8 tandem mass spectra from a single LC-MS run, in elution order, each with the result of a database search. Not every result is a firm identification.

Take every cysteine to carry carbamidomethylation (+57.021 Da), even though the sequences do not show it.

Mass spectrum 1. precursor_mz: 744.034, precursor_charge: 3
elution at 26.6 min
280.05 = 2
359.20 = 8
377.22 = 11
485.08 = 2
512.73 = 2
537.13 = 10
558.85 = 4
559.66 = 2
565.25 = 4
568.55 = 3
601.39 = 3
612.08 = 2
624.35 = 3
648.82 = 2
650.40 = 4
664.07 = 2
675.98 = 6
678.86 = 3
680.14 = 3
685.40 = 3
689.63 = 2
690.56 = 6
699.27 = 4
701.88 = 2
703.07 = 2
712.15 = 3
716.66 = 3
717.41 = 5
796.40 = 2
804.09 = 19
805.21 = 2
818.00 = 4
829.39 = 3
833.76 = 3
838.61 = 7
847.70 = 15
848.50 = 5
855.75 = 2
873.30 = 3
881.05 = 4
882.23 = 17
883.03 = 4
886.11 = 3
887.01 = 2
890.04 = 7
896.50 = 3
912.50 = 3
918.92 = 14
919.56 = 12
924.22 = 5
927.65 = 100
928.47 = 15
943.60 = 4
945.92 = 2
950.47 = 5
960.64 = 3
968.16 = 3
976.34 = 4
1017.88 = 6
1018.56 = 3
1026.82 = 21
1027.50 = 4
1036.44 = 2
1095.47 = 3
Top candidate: KGHVLFRPTVSQQQSCPTC, 99%
Molecular formula: C94H152N30O29S2; Monoisotopic mass: 2229.0783 Da; Explained intensity: 52%
Labelled peaks:
m/z 280.05: y2
m/z 359.20: y3-H2O
m/z 377.22: y3
m/z 537.13: y4
m/z 568.55: b10(2+)
m/z 612.08: b11(2+)
m/z 624.35: y5
m/z 675.98: b12(2+)
m/z 804.09: b14(2+)
m/z 847.70: b15(2+)
m/z 918.92: b16-H2O(2+) or b16-NH3(2+)
m/z 927.65: b16(2+)
m/z 1026.82: b18(2+)
m/z 1095.47: y9

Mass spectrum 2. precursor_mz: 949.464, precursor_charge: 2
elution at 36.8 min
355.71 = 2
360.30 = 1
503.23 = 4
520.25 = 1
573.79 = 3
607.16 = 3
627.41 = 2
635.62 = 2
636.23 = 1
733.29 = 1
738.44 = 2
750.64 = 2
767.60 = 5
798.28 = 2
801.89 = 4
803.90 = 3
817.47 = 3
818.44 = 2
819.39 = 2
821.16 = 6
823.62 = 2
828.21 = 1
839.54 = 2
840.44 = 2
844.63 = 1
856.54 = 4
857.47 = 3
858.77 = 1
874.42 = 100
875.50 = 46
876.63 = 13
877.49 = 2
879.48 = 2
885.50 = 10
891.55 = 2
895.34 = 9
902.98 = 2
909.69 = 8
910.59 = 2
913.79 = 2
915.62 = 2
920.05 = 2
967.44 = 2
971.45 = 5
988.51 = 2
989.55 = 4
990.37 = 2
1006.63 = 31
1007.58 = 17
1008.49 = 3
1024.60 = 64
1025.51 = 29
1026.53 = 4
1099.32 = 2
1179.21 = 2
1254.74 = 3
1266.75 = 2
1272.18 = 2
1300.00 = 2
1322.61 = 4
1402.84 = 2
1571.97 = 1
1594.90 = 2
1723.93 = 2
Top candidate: EQPPSLTRN(+0.98)GPLSCGQR, 99%
Molecular formula: C77H128N26O28S; Monoisotopic mass: 1896.9112 Da; Explained intensity: 69%
Labelled peaks:
m/z 360.30: y3
m/z 503.23: y4-NH3
m/z 607.16: y5
m/z 817.47: y7
m/z 818.44: y7 13C
m/z 821.16: y15(2+)
m/z 856.54: y8-H2O
m/z 874.42: y8
m/z 875.50: y8 13C
m/z 909.69: b8
m/z 910.59: b8 13C
m/z 971.45: y9-H2O
m/z 989.55: y9
m/z 990.37: y9 13C
m/z 1006.63: b9-H2O
m/z 1024.60: b9
m/z 1025.51: b9 13C
m/z 1723.93: b16

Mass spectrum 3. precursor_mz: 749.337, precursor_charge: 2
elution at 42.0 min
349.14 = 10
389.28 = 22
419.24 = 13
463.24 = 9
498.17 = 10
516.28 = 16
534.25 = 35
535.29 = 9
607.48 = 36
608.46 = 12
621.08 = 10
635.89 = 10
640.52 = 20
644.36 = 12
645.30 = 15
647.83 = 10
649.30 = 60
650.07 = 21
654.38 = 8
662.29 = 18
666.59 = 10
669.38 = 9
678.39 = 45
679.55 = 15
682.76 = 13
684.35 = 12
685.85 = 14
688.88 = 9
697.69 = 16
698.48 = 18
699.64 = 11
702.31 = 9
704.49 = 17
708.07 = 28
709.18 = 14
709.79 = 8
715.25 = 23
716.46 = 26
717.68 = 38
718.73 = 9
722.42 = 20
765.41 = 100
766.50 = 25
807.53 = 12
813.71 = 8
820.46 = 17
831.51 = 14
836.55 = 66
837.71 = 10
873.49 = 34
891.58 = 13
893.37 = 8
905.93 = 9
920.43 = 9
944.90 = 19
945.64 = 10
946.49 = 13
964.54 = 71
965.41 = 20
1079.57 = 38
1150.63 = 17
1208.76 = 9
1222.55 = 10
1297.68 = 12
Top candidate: AEM(+15.99)ADQASAW(+31.99)LTR, 90%
Molecular formula: C61H96N18O24S; Monoisotopic mass: 1496.6566 Da; Explained intensity: 58%
Labelled peaks:
m/z 389.28: y3
m/z 419.24: b4
m/z 516.28: b5-H2O
m/z 534.25: b5
m/z 535.29: b5 13C
m/z 607.48: y4
m/z 608.46: y4 13C
m/z 644.36: b6-H2O
m/z 645.30: b6-NH3
m/z 649.30: y11(2+)
m/z 662.29: b6
m/z 678.39: y5
m/z 679.55: y5 13C
m/z 715.25: b7-H2O
m/z 765.41: y6
m/z 766.50: y6 13C
m/z 820.46: b8
m/z 836.55: y7
m/z 837.71: y7 13C
m/z 946.49: y8-H2O
m/z 964.54: y8
m/z 965.41: y8 13C
m/z 1079.57: y9
m/z 1150.63: y10
m/z 1222.55: b11
m/z 1297.68: y11

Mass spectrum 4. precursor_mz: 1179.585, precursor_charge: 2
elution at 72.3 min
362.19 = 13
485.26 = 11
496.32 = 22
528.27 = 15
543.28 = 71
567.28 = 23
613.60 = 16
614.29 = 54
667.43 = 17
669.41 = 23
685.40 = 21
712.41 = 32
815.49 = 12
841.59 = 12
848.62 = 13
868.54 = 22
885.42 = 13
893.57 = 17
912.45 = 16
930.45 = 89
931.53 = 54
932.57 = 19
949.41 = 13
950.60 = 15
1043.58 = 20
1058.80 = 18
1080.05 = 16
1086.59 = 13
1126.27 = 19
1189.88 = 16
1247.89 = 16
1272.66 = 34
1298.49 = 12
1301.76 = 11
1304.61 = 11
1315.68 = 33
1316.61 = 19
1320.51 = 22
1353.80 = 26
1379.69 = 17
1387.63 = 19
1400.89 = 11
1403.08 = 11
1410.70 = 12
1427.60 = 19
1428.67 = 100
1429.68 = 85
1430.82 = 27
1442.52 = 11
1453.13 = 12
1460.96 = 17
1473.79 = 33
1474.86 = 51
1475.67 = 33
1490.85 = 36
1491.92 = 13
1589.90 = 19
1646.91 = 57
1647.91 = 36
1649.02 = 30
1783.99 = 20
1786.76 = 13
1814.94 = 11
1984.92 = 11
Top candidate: SITCIHGVW(+31.99)TQLPQCVAIDK, 40%
Labelled peaks:
m/z 528.27: y5-NH3
m/z 712.41: b6
m/z 868.54: b8
m/z 912.45: y8-H2O
m/z 930.45: y8
m/z 931.53: y8 13C
m/z 949.41: y16(2+)
m/z 1043.58: y9
m/z 1086.59: b9
m/z 1272.66: y11
m/z 1315.68: b11
m/z 1316.61: b11 13C
m/z 1410.70: b12-H2O
m/z 1428.67: b12
m/z 1429.68: b12 13C
m/z 1473.79: y12-NH3
m/z 1490.85: y12
m/z 1491.92: y12 13C
m/z 1589.90: y13
m/z 1646.91: y14
m/z 1647.91: y14 13C
m/z 1783.99: y15

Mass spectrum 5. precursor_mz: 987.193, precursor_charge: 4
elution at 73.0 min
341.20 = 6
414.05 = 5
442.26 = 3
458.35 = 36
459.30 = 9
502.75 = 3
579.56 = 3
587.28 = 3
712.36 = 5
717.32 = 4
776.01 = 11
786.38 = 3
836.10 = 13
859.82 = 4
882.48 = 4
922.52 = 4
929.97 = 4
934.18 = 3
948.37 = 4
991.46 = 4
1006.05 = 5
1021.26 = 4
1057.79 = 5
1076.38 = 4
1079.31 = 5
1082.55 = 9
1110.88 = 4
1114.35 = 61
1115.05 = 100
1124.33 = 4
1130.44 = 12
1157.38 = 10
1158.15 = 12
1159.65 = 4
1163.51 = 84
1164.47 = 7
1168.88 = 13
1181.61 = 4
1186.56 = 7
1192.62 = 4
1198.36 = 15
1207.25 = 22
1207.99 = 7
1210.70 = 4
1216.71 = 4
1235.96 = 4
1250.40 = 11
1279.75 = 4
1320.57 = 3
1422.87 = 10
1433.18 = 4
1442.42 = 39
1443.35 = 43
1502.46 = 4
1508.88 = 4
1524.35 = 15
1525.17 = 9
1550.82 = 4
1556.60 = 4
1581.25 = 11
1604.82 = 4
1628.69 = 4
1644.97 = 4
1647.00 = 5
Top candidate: TPENYPNAGLTMNYCRNPDADKGPWCFTTDPSVR selected as M+1, 80%
Labelled peaks:
m/z 442.26: b4
m/z 458.35: y4
m/z 459.30: y4 13C
m/z 587.28: b5-H2O
m/z 776.01: y13(2+)
m/z 836.10: b22-H2O(3+) or b22-NH3(3+)
m/z 922.52: y8
m/z 1082.55: y9
m/z 1114.35: y29(3+)
m/z 1157.38: b30-H2O(3+)
m/z 1163.51: b30(3+)
m/z 1168.88: y30(3+)
m/z 1198.36: b21(2+)
m/z 1422.87: y12
m/z 1550.82: y13

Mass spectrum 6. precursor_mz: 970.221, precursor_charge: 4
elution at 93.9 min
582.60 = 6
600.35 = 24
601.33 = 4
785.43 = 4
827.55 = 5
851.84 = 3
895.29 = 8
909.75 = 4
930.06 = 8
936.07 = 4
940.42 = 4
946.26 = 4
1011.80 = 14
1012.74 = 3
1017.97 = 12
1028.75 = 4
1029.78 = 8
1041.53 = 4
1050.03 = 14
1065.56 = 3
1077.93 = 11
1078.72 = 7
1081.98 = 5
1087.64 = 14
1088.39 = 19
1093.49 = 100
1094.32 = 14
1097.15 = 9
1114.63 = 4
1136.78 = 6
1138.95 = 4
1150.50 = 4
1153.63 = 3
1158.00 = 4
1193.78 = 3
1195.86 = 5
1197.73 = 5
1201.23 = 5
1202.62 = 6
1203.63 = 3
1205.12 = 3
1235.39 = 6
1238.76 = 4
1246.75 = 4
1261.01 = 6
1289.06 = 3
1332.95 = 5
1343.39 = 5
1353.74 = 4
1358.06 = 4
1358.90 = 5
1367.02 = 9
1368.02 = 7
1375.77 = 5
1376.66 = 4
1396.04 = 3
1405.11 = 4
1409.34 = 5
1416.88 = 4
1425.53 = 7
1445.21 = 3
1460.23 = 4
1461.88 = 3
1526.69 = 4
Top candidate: DNENVVNEYSSELEKHQLYIDETVNSNIPTNLR selected as M+1, 30%
Labelled peaks:
m/z 600.35: y5
m/z 601.33: y5 13C
m/z 785.43: b7
m/z 827.55: y7
m/z 1028.75: y9
m/z 1093.49: b28(3+)
m/z 1367.02: b23-H2O(2+) or b23-NH3(2+)
m/z 1375.77: b23(2+)

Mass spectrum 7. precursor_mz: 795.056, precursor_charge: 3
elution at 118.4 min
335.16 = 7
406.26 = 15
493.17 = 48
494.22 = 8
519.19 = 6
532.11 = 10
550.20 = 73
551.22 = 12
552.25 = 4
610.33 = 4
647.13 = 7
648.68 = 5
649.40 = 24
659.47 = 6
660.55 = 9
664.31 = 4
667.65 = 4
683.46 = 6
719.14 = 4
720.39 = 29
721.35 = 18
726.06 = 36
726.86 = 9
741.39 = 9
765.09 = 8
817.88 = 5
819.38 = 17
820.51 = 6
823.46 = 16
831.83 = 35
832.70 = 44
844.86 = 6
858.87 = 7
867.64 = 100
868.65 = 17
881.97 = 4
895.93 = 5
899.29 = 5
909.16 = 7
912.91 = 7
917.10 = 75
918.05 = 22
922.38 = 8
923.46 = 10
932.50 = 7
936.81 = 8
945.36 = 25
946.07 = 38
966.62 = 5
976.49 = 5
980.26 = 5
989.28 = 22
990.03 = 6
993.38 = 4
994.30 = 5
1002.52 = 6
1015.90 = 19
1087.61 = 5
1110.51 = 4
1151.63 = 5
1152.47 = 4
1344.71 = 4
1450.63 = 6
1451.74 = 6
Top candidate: ANFDAQ(+0.98)QFAGTWLLVAVGSACR, 30%; alternatively ANFDAQQ(+0.98)FAGTWLLVAVGSACR, 25%; alternatively AN(+0.98)FDAQQFAGTWLLVAVGSACR, 20%; alternatively ANFDAQQFAGTWLLVAVGSACR selected as M+1, 15%
Labelled peaks under the best match:
m/z 335.16: y2
m/z 406.26: y3
m/z 493.17: y4
m/z 494.22: y4 13C
m/z 519.19: b5
m/z 550.20: y5
m/z 551.22: y5 13C
m/z 649.40: y6
m/z 720.39: y7
m/z 726.06: b13(2+)
m/z 819.38: y8
m/z 820.51: y8 13C
m/z 823.46: b15-H2O(2+)
m/z 832.70: b15(2+)
m/z 867.64: b16(2+)
m/z 923.46: b8
m/z 932.50: y9
m/z 946.07: b18(2+)
m/z 976.49: b9-H2O
m/z 1015.90: b20-H2O(2+)
m/z 1451.74: b13

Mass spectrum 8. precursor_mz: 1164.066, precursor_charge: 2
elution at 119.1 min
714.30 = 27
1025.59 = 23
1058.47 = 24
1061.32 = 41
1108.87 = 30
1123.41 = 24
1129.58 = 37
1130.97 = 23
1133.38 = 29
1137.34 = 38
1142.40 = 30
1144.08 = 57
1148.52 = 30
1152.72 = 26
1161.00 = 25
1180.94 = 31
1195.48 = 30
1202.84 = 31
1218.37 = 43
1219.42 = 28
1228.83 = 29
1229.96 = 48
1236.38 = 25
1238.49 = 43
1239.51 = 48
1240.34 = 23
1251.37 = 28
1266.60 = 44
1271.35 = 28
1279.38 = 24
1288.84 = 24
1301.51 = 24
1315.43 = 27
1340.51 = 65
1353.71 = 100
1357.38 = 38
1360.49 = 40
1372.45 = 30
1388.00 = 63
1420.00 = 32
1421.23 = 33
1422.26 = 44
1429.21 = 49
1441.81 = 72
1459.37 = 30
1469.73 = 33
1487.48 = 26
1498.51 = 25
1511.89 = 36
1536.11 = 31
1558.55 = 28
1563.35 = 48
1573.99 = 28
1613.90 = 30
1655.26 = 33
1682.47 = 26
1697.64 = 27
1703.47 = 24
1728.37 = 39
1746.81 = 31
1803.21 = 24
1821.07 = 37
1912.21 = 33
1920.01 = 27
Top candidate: (+27.99)-NDNDNIFLSPLSISTAFAMTK, 40%
Labelled peaks:
m/z 714.30: b6
m/z 1061.32: b9
m/z 1266.60: y12
m/z 1271.35: b11
m/z 1340.51: b12-H2O
m/z 1353.71: y13
m/z 1558.55: b14
m/z 1613.90: y15

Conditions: The sample analysed here came from Homo sapiens. Plasma immunodepleted of 14 abundant proteins (MARS-14), acetone precipitated, S-Trap trypsin digestion; nanoLC (125 min gradient, C18) on Orbitrap Elite, label-free quantification with MaxQuant. Conditions of this sample: material: blood plasma, immunodepleted of 14 abundant proteins. Digest: trypsin. Precursors were fragmented using CID; instrument: LTQ Orbitrap Elite. Expect fragment mass errors of up to 0.5 m/z.